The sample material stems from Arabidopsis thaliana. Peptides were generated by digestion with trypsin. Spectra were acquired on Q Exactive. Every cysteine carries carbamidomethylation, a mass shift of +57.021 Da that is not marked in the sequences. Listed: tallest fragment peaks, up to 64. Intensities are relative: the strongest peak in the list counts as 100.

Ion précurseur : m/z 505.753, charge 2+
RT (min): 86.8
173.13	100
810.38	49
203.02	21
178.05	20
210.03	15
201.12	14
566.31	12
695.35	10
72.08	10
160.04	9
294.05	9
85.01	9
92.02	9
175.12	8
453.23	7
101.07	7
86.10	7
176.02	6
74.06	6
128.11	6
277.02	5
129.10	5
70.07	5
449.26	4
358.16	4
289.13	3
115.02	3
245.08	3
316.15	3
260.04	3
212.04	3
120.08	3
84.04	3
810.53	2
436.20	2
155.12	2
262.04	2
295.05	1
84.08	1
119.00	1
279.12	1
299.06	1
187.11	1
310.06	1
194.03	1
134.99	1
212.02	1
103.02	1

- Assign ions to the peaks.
  imm(V) (72.08), a1 (74.06), imm(E-H2O) (84.04), imm(L/I) (86.10), imm(F) (120.08), a2 (173.13), y1 (175.12), b2 (201.12), internal DE (245.08), internal FM (279.12), y2-NH3 (289.13), b3 (316.15), internal DEI (358.16), y3-NH3 (436.20), y3 (453.23), y4 (566.31), y5 (695.35), y6 (810.38)

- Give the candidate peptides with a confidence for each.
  {"TVDEIFMR": 0.99}